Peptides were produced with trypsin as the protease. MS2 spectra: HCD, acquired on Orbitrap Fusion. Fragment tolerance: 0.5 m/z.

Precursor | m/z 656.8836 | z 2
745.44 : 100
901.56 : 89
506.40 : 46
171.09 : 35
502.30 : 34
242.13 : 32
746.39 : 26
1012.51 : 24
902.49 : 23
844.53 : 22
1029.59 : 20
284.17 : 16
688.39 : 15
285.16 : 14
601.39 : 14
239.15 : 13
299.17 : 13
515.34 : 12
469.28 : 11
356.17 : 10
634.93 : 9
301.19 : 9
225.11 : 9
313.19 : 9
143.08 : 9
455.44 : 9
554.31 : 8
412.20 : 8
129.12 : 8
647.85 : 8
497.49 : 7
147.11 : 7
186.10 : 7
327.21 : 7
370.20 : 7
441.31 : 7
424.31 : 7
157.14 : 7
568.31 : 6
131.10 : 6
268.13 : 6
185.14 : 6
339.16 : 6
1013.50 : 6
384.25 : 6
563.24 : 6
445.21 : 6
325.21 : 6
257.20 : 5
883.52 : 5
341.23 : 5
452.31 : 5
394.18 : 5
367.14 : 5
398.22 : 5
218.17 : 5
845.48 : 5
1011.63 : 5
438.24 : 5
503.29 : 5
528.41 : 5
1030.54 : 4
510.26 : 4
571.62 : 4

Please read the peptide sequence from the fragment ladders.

With m/z 656.8836 and charge 2+, the precursor has a neutral mass of 1311.753 Da.

y ladder as read from the C-terminus, with water plus a proton (19.018) as the base:
y1 147.11: +128.09 = K/Q
y2 218.17: +71.06 = A
y? 445.21: +227.04 = maybe A + R, or K/Q + V, or L/I + N; order not shown
y? 502.30: +57.09 = G
y? 601.39: +99.09 = V
y? 688.39: +87.00 = S
y? 745.44: +57.05 = G
y? 844.53: +99.09 = V
y? 901.56: +57.03 = G
y? 1029.59: +128.03 = K/Q
End of the y ladder to MH+: 283.17 = maybe P + W; order not shown

The b series goes from the N-terminus, and its starting value is a proton (1.007):
b2 171.09: +170.08 = maybe A + V, or G + L/I; order not shown
b3 284.17: +113.08 = L/I
b4 412.20: +128.03 = K/Q
b5 469.28: +57.08 = G
b6 568.31: +99.03 = V

Together the steps give <170.08>L(K/Q)GVGSVG<227.04>A(K/Q), with each open stretch written as its mass. Any L could be I.

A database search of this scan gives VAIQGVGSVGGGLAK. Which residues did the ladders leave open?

170.08 = VA (calculated 170.106)
227.04 = GGL (calculated 227.127)
The whole peptide comes to 1311.751 Da, against 1311.753 measured.

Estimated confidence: firm
Peak annotations: y1-18 129.12, a2 143.08, y1 147.11, b2 171.09, y2 218.17, b3 284.17, y7(2+) 301.19, y3-18 313.19, y4-18 370.20, a4 384.25, b4-18 394.18, b4 412.20, a5 441.31, y5 445.21, b5-17 452.31, b5 469.28, y6 502.30, y6 iso1 503.29, y12-18(2+) 506.40, y12(2+) 515.34, b6 568.31, y7 601.39, p-18(2+) 647.85, y8 688.39, y9 745.44, y9 iso1 746.39, y10 844.53, y10 iso1 845.48, y11-18 883.52, y11 901.56, y11 iso1 902.49, y12-18 1011.63, y12-17 1012.51, y12-17 iso1 1013.50, y12 1029.59, y12 iso1 1030.54